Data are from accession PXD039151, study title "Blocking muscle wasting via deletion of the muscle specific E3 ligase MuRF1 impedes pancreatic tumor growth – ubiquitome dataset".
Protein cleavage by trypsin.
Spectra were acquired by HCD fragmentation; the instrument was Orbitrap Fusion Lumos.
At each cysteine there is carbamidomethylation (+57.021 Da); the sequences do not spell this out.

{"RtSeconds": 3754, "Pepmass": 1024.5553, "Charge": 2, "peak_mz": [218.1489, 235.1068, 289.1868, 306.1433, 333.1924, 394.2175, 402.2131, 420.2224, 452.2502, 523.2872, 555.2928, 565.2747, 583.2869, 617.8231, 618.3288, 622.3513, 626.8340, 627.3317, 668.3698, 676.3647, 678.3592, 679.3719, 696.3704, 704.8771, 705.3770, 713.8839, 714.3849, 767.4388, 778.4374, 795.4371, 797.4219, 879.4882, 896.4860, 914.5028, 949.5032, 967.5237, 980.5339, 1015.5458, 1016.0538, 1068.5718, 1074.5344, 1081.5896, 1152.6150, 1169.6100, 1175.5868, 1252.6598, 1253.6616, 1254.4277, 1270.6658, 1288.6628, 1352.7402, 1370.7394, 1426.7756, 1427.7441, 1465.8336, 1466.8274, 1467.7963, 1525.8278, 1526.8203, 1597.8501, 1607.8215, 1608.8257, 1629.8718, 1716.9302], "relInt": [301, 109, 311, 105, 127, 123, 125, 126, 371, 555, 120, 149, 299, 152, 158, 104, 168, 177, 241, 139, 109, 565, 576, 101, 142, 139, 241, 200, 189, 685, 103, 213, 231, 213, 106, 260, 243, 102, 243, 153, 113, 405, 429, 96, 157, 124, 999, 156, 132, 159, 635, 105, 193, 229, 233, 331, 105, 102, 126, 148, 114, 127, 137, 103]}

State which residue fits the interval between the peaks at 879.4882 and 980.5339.
The residue matching the gap of 101.0457 is threonine (T), residue mass 101.0477.

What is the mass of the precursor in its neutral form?
2047.096 Da [(m/z − 1.00728) × 2].

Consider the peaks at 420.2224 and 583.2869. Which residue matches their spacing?
They sit 163.0645 apart, and that matches tyrosine (Y) (residue mass 163.0633).

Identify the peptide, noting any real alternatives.
KGFSYLVTATTTVGVAYAAK
P(correct): 0.99

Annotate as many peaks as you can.
1253.66: y13; 795.44: b7; 1352.74: y14; 696.37: b6; 679.37: y7; 523.29: y5; 1152.62: y12; 1081.59: y11; 452.25: y4; 1466.83: y15 M+1; 289.19: y3; 218.15: y2; 583.29: b5; 967.52: b9; 980.53: y10; 1016.05: precursor-NH3^2; 668.37: y14-NH3^2; 714.38: b14^2 M+1; 1465.83: y15; 896.49: b8; 879.49: y9; 767.44: a7; 1426.78: b14; 778.44: y8; 627.33: y13^2; 626.83: b12-H2O^2; 618.33: y13-H2O^2; 1068.57: b10; 565.27: b5-H2O; 705.38: b14-NH3^2; 676.36: b13-H2O^2; 713.88: b14^2; 1270.67: b12; 333.19: b3; 420.22: b4; 1526.82: b15 M+1; 402.21: b4-H2O; 1252.66: b12-H2O; 555.29: a5; 678.36: b6-H2O; 235.11: FS internal; 949.50: b9-H2O; 306.14: AYA internal; 622.35: y6; 1015.55: precursor-H2O^2; 1525.83: b15; 704.88: b14-H2O^2; 1169.61: b11
Likely interfering peptide: KAGHPFM[Oxidation]WNEHLGYVLTCPSNLGTGLR, 3+, precursor 1024.50. Ions: 394.22: b4; 914.50: y9; 1074.53: y10; 1175.59: y11; 1288.66: y12; 1607.82: y15